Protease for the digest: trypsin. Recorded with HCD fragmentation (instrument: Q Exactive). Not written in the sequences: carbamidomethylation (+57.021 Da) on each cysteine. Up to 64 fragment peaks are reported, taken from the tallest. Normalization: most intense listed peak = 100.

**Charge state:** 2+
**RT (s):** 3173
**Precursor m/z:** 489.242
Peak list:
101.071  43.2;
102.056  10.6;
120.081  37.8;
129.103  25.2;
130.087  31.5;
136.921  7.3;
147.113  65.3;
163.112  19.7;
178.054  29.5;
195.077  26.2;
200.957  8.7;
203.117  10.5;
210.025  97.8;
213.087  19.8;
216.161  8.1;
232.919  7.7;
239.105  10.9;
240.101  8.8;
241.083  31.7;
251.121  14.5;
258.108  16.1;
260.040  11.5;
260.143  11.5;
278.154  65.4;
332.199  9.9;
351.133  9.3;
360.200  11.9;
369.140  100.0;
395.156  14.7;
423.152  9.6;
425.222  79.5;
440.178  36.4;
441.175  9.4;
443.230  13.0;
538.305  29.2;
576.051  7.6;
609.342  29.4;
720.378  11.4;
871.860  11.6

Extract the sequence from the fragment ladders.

Given a precursor m/z of 489.242 and a charge of 2+, the neutral mass equals 976.469 Da.

The y ladder begins at 19.018 (water plus a proton) and is read from the C-terminus:
y1 147.113: +128.095 = K
y2 278.154: +131.041 = M
y3 425.222: +147.068 = F
y4 538.305: +113.083 = L/I
y5 609.342: +71.037 = A
Whole peptide (MH+) minus the last y ion: 368.13 = a gap, left open

b ions: N-terminus first, starting mass one proton (1.007):
b? 241.083: +240.076 = a gap, left open
b? 369.140: +128.057 = Q
b? 440.178: +71.038 = A

What the steps support is <gap 240.076>QALFMK; they leave the rest open. Mass does not tell L from I, so L stands for either.

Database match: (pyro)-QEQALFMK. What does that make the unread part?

(pyro)-QE accounts for the 240.076 gap (calc. 240.075).
Total: 976.469 Da calculated, 976.469 Da from the precursor.

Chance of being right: 99%
Peaks accounted for:
- Q immonium, 101.071
- E immonium, 102.056
- F immonium, 120.081
- y1-H2O, 129.103
- y1-NH3, 130.087
- y1, 147.113
- a2, 213.087
- b2, 241.083
- internal EQ, 258.108
- y2-H2O, 260.143
- y2, 278.154
- internal ALF, 332.199
- b3-H2O, 351.133
- b3, 369.140
- b4-NH3, 423.152
- y3, 425.222
- b4, 440.178
- y4, 538.305
- y5, 609.342
- y6-NH3, 720.378